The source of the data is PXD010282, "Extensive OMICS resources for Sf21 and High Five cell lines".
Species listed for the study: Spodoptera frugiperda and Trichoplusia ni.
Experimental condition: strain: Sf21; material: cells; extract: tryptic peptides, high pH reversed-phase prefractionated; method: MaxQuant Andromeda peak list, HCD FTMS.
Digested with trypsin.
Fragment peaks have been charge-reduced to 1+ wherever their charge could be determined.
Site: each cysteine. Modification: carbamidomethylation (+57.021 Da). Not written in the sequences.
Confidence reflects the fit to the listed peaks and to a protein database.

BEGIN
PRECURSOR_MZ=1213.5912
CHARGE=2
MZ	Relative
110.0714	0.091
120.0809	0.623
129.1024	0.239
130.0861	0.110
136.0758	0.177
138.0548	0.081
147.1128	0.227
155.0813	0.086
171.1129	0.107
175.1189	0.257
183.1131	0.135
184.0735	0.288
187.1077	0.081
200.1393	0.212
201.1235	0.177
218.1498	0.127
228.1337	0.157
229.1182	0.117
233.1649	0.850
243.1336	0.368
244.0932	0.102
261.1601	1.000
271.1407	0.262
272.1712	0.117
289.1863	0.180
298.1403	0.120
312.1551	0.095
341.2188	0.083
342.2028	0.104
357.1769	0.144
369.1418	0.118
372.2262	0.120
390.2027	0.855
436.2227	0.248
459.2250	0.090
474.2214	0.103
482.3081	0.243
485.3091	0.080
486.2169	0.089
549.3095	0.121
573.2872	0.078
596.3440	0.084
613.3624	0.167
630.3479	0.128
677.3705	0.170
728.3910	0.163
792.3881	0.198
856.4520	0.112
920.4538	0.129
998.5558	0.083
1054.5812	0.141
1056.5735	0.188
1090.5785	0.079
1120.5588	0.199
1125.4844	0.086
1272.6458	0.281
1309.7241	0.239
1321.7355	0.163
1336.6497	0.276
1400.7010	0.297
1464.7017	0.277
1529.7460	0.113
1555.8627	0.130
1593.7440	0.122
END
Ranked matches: {"FLEVSSGLEGASESLQDQLM[+15.9949]AAK": 0.99}
PTMs: oxidation on M20 | Calculated monoisotopic mass: 2425.1683 Da | Bond coverage: 14 of 22 | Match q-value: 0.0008 | Order taken from the database: F1-L2, V4-L8, G10-A11, S12-E13, S14-L15
Peaks accounted for: 147.1128 (y1 +K), 218.1498 (y2 +A), 289.1863 (y3 +A), 436.2227 (y4 +M[+15.9949]), 549.3095 (y5 +L), 677.3705 (y6 +Q), 792.3881 (y7 +D), 920.4538 (y8 +Q), 1120.5588 (y10 +SL), 1336.6497 (y12 +SE), 1464.7017 (y14 +GA), 1593.7440 (y15 +E), 261.1601 (b2 +FL), 390.2027 (b3 +E), 129.1024 (y1-H2O), 130.0861 (y1-NH3), 200.1393 (y2-H2O), 201.1235 (y2-NH3), 372.2262 (y4-CH4SO), 485.3091 (y5-CH4SO), 728.3910 (y7-CH4SO), 856.4520 (y8-CH4SO), 1056.5735 (y10-CH4SO), 1272.6458 (y12-CH4SO), 1400.7010 (y14-CH4SO), 1529.7460 (y15-CH4SO), 233.1649 (a2), 171.1129 (int(GL)), 187.1077 (int(VS)), 229.1182 (int(EV)), 243.1336 (int(LE)), 244.0932 (int(QD)), 342.2028 (int(LEV)), 357.1769 (int(LQD)), 120.0809 (imm(F))